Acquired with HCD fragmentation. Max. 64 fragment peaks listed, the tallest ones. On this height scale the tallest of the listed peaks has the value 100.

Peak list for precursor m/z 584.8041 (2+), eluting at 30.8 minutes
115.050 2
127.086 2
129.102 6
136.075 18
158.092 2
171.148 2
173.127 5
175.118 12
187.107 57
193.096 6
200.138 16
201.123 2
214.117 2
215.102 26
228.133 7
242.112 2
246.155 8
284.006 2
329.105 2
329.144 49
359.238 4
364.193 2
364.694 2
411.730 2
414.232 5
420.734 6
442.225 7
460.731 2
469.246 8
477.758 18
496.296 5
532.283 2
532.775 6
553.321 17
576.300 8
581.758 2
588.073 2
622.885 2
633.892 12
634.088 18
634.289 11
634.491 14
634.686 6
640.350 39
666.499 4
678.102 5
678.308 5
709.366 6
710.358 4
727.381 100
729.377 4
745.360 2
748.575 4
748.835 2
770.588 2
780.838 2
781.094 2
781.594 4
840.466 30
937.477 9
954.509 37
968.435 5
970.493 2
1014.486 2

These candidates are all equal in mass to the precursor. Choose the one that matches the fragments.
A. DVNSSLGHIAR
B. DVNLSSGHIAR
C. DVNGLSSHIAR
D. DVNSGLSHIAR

Candidate B, DVNLSSGHIAR. For the b and y ions, the match counts are 11 for A, 15 for B, 10 for C and 10 for D.

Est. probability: 99%
Peak identities: y1-NH3 (158.092), internal LS-CO (173.127), y1 (175.118), a2 (187.107), internal NL-CO (200.138), internal LS (201.123), internal VN (214.117), b2 (215.102), internal NL (228.133), y2 (246.155), b3 (329.144), y3 (359.238), y7++ (364.193), y8-H2O++ (411.730), a4 (414.232), y8++ (420.734), b4 (442.225), y9-NH3++ (469.246), y9++ (477.758), y4 (496.296), y5 (553.321), y6 (640.350), y7-H2O (709.366), y7-NH3 (710.358), y7 (727.381), y8 (840.466), y9-NH3 (937.477), y9 (954.509)